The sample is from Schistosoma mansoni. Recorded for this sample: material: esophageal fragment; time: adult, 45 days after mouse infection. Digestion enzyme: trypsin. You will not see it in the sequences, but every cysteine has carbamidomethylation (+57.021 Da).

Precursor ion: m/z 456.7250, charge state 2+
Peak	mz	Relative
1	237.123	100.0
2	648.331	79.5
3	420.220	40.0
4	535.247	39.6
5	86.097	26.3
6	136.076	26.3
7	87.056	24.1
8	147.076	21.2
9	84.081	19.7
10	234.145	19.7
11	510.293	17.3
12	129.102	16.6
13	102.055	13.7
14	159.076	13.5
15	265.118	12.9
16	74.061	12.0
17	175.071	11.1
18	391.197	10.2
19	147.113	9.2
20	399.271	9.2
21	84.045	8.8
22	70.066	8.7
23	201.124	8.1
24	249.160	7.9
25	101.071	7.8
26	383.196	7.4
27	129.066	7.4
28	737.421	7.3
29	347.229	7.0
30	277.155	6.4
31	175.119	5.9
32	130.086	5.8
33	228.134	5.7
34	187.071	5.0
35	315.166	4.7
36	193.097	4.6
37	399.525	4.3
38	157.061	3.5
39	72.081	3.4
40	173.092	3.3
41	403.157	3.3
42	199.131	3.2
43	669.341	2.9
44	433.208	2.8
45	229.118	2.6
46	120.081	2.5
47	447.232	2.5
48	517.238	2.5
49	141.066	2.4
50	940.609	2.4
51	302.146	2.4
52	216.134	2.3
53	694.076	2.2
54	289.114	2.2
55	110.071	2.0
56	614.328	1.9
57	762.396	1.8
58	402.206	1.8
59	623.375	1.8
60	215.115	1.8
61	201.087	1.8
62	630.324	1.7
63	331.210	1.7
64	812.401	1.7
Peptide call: TYLDTSGR - very high
Formula: C38H61N11O15; Calculated monoisotopic mass: 911.4349 Da; Mass error: +0.6 ppm; Cleavages seen: 4 of 7; From protein: Dolichyl-diphosphooligosaccharide--protein glycosyltransferase subunit 1 (A0A3Q0KK07); Residues: 370-377; Organism: Schistosoma mansoni; Measured neutral mass: 911.435 Da; Order taken from the database: T1-Y2, T5-G7
Assigned peaks: a1 74.061; imm L/I 86.097; imm Y 136.076; y1 175.119; int(LD-CO) 201.124; y2-NH3 215.115; int(LD) 229.118; a2 237.123; int(YL-CO) 249.160; b2 265.118; int(YL) 277.155; y3-NH3 302.146; y4-H2O 402.206; y4 420.220; y5-H2O 517.238; y5 535.247; y6-H2O 630.324; y6 648.331
Apparently also in the isolation window: SSNIYISK (2+), giving y1 147.113; b2 175.071; y2 234.145; b3 289.114; y3 347.229; y4 510.293; y5 623.375; y6 737.421